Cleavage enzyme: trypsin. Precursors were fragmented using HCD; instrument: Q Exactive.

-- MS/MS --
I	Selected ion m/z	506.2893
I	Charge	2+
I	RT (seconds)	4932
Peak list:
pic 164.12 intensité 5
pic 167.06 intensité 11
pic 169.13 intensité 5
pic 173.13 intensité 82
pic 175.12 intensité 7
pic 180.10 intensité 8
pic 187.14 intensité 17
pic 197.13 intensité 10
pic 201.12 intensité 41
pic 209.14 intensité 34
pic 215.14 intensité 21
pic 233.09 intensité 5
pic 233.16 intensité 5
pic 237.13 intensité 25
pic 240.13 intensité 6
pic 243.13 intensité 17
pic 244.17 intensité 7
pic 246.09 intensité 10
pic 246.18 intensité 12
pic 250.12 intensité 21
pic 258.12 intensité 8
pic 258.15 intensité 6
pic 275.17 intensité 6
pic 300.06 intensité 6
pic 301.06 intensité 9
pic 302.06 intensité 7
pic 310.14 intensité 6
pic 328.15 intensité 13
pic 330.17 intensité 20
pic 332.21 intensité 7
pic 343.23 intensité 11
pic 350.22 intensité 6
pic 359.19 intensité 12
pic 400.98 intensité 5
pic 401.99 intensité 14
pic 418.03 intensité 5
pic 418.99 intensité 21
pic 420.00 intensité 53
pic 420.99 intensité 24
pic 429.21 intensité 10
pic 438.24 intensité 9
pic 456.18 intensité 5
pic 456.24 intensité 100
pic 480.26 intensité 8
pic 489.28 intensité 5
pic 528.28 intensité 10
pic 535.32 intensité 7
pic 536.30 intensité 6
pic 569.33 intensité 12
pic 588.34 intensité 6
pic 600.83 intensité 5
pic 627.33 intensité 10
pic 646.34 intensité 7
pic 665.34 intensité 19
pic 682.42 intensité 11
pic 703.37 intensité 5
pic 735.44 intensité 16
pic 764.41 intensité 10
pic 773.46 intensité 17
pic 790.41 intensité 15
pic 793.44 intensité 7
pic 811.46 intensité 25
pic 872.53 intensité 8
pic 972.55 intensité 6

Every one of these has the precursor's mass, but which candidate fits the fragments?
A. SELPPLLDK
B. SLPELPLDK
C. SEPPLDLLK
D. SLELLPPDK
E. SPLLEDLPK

Which one? D, SLELLPPDK. The b and y ions that match come to 2 for A, 2 for B, 0 for C, 7 for D and 1 for E.

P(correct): 0.99
Interpreted peaks: 173.13 a2, 201.12 b2, 310.14 internal PPD, 330.17 b3, 359.19 y3, 438.24 y4-H2O, 456.24 y4, 569.33 y5, 682.42 y6, 793.44 y7-H2O, 811.46 y7
Probable second peptide in the scan: HVLWEVVK, charge 2, m/z 505.29; its peaks: 237.13 b2, 246.18 y2, 350.22 b3, 665.34 b5, 764.41 b6, 773.46 y6, 872.53 y7